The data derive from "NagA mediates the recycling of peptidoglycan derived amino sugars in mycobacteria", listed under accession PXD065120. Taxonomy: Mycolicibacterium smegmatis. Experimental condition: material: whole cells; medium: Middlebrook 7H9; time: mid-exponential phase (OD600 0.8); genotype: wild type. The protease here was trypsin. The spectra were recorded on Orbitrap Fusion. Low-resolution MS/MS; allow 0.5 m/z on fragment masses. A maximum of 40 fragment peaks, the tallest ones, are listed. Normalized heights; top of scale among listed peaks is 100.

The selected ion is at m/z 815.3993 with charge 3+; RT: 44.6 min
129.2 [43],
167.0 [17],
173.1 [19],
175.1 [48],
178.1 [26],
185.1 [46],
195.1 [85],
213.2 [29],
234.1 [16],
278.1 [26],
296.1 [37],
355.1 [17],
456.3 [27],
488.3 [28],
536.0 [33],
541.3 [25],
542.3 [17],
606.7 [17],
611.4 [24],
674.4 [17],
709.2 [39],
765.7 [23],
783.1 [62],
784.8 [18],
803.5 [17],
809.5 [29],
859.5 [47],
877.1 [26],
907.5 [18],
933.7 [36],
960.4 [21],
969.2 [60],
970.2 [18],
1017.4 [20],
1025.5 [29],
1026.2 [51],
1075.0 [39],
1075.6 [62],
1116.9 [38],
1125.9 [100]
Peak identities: a2+ at 167.0, y1+ at 175.1, b2+ at 195.1, b3-H2O+ at 278.1, b3+ at 296.1, b7-H2O+ at 674.4, y13++ at 783.1, precursor-H2O+++ at 809.5, y15++ at 877.1, y16++ at 933.7, y17++ at 969.2, y18++ at 1025.5, y19++ at 1075.0, y20++ at 1125.9
Potential peptides:
* GHTVLALTSSQC[+57.0215]DITDEDAVRR - strong
Chemical formula: C99H166N32O38S; Calculated mass: 2443.1762 Da; Error: -0.0 ppm; Bond coverage: 8 of 21; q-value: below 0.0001; From protein: dTDP-4-dehydrorhamnose reductase (rmlD, A0QTF8); Residues: 57-78; Species: Mycolicibacterium smegmatis